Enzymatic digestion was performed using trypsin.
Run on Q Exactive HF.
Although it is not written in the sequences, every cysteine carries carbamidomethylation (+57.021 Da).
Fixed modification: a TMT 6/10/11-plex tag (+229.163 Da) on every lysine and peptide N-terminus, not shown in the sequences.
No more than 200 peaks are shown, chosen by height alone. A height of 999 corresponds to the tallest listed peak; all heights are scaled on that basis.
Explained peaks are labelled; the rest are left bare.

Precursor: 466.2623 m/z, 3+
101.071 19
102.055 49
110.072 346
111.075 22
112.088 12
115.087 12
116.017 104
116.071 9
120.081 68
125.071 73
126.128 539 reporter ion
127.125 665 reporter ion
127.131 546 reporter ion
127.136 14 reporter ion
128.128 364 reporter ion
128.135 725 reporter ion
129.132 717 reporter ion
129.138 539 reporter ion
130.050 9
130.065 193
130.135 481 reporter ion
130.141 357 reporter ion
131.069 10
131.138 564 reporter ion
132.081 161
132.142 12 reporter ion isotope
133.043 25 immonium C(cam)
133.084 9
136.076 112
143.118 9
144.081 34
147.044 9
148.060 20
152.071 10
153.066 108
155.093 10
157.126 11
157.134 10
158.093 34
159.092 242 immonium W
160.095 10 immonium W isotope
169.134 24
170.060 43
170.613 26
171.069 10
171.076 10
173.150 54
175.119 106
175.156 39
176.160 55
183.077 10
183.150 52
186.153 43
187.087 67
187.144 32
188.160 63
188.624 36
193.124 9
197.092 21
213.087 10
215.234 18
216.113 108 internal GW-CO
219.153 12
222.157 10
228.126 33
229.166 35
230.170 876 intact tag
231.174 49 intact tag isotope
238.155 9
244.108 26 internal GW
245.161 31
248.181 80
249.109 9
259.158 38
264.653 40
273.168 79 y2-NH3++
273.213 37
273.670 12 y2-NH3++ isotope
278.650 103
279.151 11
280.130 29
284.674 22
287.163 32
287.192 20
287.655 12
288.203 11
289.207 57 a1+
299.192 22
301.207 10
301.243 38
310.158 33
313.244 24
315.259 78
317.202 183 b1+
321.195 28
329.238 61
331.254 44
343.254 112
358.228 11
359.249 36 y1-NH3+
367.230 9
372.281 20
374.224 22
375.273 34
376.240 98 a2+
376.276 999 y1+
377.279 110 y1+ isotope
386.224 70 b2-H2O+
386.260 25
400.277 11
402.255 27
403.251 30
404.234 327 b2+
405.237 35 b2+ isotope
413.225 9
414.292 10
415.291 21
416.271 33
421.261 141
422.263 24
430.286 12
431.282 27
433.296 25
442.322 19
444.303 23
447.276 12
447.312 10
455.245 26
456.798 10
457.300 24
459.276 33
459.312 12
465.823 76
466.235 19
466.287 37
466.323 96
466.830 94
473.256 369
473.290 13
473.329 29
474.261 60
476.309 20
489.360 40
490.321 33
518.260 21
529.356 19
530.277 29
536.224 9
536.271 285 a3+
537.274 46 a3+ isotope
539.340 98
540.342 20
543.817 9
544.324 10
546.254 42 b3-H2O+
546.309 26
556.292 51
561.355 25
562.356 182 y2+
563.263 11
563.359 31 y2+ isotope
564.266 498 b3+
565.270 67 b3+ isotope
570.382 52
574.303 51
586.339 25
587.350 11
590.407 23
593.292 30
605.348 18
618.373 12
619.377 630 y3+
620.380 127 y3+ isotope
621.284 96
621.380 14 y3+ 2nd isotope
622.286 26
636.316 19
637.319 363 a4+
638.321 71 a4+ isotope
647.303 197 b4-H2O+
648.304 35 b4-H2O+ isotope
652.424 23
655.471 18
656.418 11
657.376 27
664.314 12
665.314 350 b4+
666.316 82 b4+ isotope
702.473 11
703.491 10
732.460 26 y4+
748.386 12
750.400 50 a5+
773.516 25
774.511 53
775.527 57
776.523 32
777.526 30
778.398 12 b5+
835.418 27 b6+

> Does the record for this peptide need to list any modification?
No, nothing to report.

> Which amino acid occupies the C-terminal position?
That is lysine (K).

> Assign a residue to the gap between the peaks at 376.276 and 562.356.
Gap of 186.080 observed, consistent with residue mass 186.079 for tryptophan (W).

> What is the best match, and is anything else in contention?
SSCTIGWK
Conf.: confident

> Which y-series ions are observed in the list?
y1, y2, y3 and y4.

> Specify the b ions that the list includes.
b1, b2, b3, b4, b5 and b6.

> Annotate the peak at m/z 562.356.
The ion observed at m/z 562.356 is y2+. It represents the last 2 residues (WK), charge 1+.